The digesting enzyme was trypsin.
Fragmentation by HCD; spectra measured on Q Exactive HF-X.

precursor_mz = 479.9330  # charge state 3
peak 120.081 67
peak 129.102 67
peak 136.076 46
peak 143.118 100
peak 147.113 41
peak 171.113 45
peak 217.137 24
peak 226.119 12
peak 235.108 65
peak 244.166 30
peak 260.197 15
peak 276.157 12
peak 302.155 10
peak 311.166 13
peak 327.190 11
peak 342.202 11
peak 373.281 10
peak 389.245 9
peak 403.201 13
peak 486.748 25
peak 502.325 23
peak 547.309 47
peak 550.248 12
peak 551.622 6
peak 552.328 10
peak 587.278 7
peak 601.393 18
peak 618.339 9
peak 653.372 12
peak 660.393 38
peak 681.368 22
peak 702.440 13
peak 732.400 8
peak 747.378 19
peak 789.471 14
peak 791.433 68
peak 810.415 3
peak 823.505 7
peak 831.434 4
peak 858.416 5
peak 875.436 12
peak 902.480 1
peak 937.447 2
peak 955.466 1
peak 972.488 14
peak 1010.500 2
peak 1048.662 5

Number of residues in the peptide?
It has 12 residues.

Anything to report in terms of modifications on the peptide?
No reportable modification.

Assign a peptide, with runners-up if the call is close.
YKEEVSTVELIK - confident

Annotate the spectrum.
y1-H2O+ 129.102, imm Y 136.076, y1+ 147.113, y4+ 502.325, y5+ 601.393, y2+ 260.197, y7+ 789.471, y6+ 702.440, b3-H2O+ 403.201, b4+ 550.248, VEL internal 342.202, y3+ 373.281

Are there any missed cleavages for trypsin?
Missed after K2; count 1.

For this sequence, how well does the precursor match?
Expected m/z 479.9327; deviation +0.6 ppm.